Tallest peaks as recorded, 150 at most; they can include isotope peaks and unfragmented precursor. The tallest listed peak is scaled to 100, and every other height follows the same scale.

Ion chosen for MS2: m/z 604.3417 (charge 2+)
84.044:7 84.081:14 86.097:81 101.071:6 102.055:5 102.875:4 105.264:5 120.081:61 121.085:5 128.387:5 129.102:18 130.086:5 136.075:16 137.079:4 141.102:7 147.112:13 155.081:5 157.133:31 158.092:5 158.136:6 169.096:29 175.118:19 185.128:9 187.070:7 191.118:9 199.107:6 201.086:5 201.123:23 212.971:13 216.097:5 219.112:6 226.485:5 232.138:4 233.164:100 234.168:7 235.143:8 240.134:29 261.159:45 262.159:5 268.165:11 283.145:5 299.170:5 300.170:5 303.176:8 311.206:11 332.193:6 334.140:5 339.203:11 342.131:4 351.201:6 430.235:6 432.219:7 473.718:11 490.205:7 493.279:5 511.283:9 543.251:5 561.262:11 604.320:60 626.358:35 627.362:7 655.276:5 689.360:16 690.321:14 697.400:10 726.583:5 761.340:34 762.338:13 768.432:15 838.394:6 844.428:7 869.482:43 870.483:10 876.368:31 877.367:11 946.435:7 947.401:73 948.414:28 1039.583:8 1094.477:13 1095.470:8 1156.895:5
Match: APAVTAAPVPTGR
Match confidence: almost certain
Close rivals: n/a
Modifications: none
Molecular formula: C53H90N16O16
Precursor mass error: -2.7 ppm
Intensity explained: 22%
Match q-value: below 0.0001
Neutral mass: 1206.669 Da
Order taken from the database: A1-P2, P8-V9, P10-T11
Assignments: 175.118 = y1, 232.138 = y2, 430.235 = y4, 626.358 = y6, 697.400 = y7, 768.432 = y8, 869.482 = y9, 1039.583 = y11, 169.096 = b2, 240.134 = b3, 339.203 = b4, 511.283 = b6, 158.092 = y1-NH3, 493.279 = b6-H2O, 141.102 = a2, 311.206 = a4, 268.165 = int. PAV, 627.362 = y6 M+1, 870.483 = y9 M+1

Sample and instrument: The sample analysed here came from Bos taurus. Conditions of this sample: strain: German Holstein; material: kidney cortex and medulla; medium: total mixed ration, 15% crude protein. enzyme=trypsin. The spectra were recorded on Q Exactive HF.